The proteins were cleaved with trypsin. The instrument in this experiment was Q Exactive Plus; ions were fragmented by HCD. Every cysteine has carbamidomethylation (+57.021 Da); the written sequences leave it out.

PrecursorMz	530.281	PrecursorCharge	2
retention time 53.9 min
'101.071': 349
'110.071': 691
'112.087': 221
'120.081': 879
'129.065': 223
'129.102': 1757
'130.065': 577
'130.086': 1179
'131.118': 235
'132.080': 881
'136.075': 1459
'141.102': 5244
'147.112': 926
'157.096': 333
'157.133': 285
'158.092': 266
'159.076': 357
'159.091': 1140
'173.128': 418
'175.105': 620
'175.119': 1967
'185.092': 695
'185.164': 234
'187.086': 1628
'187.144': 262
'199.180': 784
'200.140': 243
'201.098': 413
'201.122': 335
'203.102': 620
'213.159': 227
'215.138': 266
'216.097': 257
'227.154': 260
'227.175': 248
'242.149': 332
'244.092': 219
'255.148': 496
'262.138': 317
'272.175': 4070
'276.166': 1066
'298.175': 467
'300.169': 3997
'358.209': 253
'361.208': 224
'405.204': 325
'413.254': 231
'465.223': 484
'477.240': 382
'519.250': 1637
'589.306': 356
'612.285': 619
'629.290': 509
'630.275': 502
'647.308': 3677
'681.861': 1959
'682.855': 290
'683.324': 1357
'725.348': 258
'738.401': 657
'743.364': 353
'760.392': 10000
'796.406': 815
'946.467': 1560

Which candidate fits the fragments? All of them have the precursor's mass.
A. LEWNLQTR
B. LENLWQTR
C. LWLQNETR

C fits best.

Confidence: 99%
Ions assigned: 175.119 y1 | 276.166 y2 | 405.204 y3 | 519.250 y4 | 647.308 y5 | 760.392 y6 | 946.467 y7 | 300.169 b2 | 413.254 b3 | 158.092 y1-NH3 | 743.364 y6-NH3 | 465.223 y7-NH3++ | 272.175 a2 | 216.097 int(NE-CO) | 242.149 int(LQ) | 244.092 int(NE) | 101.071 imm Q | 112.087 imm R-NH3 | 159.091 imm W